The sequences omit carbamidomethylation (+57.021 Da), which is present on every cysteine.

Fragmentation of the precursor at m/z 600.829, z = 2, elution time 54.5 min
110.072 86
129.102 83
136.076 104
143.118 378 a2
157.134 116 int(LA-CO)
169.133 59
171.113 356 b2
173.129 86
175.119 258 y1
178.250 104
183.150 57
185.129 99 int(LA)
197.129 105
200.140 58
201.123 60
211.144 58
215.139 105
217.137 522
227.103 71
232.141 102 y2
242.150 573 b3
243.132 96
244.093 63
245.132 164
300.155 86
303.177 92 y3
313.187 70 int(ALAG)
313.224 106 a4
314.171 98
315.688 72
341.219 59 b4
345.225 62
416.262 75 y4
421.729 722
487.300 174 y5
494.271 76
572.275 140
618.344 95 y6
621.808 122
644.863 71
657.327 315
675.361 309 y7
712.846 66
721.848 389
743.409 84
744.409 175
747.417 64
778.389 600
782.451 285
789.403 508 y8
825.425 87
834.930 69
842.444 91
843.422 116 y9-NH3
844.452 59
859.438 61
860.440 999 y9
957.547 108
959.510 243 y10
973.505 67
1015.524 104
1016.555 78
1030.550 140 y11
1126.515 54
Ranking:
#1 GLAVANGMALAGR	0.99
Backbone bonds with an ion: 11 of 12 | Stretches of unproven order: G1-L2

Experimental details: Taxonomy: Moorella thermoacetica ATCC 39073. Sample conditions: strain: ATCC 39073. The enzyme used for digestion was trypsin. Instrument: Orbitrap Fusion Lumos, HCD.